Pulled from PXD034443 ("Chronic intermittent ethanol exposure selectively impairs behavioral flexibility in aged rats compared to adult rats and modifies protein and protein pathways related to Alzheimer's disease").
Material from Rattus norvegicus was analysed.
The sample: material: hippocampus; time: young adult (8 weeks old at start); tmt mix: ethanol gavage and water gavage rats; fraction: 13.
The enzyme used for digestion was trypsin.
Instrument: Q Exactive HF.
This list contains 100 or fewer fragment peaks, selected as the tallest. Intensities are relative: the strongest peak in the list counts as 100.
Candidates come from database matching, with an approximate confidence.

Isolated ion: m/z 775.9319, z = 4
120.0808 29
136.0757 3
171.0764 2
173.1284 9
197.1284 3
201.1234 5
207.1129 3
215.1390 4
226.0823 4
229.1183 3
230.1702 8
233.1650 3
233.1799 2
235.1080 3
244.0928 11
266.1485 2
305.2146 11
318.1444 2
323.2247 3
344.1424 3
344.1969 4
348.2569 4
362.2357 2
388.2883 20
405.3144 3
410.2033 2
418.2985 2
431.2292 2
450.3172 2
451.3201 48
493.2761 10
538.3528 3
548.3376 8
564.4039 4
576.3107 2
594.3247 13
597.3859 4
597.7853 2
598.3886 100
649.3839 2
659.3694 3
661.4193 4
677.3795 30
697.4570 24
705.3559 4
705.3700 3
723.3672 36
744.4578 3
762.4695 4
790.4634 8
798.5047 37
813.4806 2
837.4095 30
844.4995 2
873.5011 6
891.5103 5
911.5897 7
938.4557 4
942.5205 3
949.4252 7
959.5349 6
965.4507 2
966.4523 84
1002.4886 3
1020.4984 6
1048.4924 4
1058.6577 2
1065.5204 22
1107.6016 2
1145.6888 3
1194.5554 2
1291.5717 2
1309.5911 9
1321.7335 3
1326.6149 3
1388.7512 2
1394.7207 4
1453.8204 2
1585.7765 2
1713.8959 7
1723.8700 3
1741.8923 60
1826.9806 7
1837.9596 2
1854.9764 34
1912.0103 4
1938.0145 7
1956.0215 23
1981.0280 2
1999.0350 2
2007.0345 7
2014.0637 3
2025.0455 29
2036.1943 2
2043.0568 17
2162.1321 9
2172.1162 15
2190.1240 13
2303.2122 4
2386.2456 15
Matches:
- [TMTpro]-GMTENEVEDK[TMTpro]LTSFITVFK[TMTpro] | confident, 99%
Formula: C121[13C]21H229N25[15N]6O42S | Calculated monoisotopic mass: 3099.6984 Da | Precursor error: +0.0 ppm | Explained intensity: 84% | Backbone bonds with an ion: 18 of 18 | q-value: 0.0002
Peaks accounted for: 120.0808 imm(F); 173.1284 int(TV-CO); 197.1284 int(LT-H2O); 201.1234 int(TV); 207.1129 int(SF-CO); 215.1390 int(LT); 226.0823 int(EN-H2O); 229.1183 int(EV); 235.1080 int(SF); 244.0928 int(EN); 305.2146 tag ion; 344.1424 int(VED); 362.2357 b_1+; 451.3201 y_1+; 493.2761 b_2+; 548.3376 int(DK[TMTpro]); 576.3107 b_3-H2O+; 594.3247 b_3+; 598.3886 y_2+; 659.3694 int(EDK[TMTpro]-H2O); 661.4193 int(DK[TMTpro]L); 677.3795 int(EDK[TMTpro]); 697.4570 y_3+; 705.3559 b_4-H2O+; 723.3672 b_4+; 762.4695 int(DK[TMTpro]LT); 790.4634 int(EDK[TMTpro]L); 798.5047 y_4+; 837.4095 b_5+; 911.5897 y_5+; 938.4557 a_6+; 949.4252 b_6-NH3+; 966.4523 b_6+; 1048.4924 b_7-NH3+; 1058.6577 y_6+; 1065.5204 b_7+; 1145.6888 y_7+; 1194.5554 b_8+; 1291.5717 b_9-H2O+; 1309.5911 b_9+; 1713.8959 a_10+; 1723.8700 b_10-H2O+; 1741.8923 b_10+; 1826.9806 a_11+; 1837.9596 b_11-NH3+; 1854.9764 b_11+; 1938.0145 b_12-H2O+; 1956.0215 b_12+; 2025.0455 b_13-H2O+; 2036.1943 y_12+; 2043.0568 b_13+; 2162.1321 a_14+; 2172.1162 b_14-H2O+; 2190.1240 b_14+; 2303.2122 b_15+; 2386.2456 b_16-H2O+